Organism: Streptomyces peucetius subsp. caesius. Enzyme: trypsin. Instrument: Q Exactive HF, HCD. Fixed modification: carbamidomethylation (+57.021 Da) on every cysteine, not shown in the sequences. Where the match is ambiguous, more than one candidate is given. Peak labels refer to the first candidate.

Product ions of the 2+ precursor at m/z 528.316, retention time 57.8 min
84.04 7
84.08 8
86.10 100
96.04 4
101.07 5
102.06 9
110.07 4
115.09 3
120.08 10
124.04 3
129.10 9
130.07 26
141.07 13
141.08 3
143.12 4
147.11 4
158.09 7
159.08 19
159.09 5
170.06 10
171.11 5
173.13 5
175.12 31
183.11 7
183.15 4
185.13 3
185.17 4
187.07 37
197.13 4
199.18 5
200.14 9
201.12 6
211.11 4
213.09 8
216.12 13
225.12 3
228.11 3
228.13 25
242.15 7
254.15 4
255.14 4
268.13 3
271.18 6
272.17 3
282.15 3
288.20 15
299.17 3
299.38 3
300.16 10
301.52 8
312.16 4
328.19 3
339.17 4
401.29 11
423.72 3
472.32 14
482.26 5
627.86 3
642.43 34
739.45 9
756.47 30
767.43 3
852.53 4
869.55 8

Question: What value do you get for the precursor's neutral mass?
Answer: 1054.617 Da, from (m/z − 1.00728) × 2.

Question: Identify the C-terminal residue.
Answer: The residue is arginine (R).

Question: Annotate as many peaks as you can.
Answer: immonium E-H2O 84.04, immonium L/I 86.10, immonium E 102.06, internal LG-CO 143.12, y1-NH3 158.09, a2 159.08, internal LG 171.11, y1 175.12, internal AL 185.13, b2 187.07, internal LN-CO 200.14, internal LN 228.13, internal LGA 242.15, y2-NH3 271.18, b3-H2O 282.15, y2 288.20, b3 300.16, y3 401.29, y4 472.32, y6 642.43, y7-NH3 739.45, y7 756.47, y8-NH3 852.53, y8 869.55

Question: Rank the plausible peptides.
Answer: GELNLGALLR
Assignment confidence: 99%

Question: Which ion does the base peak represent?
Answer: The signal at m/z 86.10 is annotated immonium L/I: the immonium ion of leucine or isoleucine.

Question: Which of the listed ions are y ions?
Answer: y1, y2, y3, y4, y6, y7 and y8.

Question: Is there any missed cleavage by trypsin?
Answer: No.